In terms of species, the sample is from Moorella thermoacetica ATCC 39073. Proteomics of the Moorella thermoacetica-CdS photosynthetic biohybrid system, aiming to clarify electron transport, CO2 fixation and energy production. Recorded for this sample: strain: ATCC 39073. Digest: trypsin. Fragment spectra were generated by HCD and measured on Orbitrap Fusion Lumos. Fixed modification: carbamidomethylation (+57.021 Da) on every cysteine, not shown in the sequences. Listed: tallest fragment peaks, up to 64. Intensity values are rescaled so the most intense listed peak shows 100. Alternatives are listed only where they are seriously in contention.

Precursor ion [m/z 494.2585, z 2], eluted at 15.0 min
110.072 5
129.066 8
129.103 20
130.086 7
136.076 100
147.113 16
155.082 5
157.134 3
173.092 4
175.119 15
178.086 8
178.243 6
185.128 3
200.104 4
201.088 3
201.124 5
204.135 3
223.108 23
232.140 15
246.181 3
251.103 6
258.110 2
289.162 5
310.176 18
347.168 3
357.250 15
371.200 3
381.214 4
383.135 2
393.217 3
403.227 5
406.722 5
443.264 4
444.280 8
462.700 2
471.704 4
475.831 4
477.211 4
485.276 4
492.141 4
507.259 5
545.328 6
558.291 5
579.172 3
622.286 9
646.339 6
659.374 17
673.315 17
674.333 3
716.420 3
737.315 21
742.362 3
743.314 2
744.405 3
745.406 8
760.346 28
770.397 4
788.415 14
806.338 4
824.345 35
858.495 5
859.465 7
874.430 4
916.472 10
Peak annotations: 129.07 (b2); 129.10 (y1-H2O); 130.09 (y1-NH3); 147.11 (y1); 200.10 (b3); 357.25 (y3); 444.28 (y4); 545.33 (y5); 659.37 (y6); 770.40 (y7-H2O); 788.42 (y7); 859.47 (y8); 916.47 (y9)
Peptide: AGAENTSPLK
Posterior probability: 0.99
PTMs: none
Elemental formula: C41H70N12O16
Precursor mass error: -0.8 ppm
Explained intensity: 23%
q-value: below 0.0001
Observed mass: 986.502 Da
Residues whose order the peaks leave open: P8-L9
Likely co-fragmented peptide: YSDDNM(ox)VK, charge 2, m/z 494.21; its peaks: 246.18 (y2); 251.10 (b2); 393.22 (y3); 507.26 (y4); 622.29 (y5); 737.32 (y6); 824.35 (y7)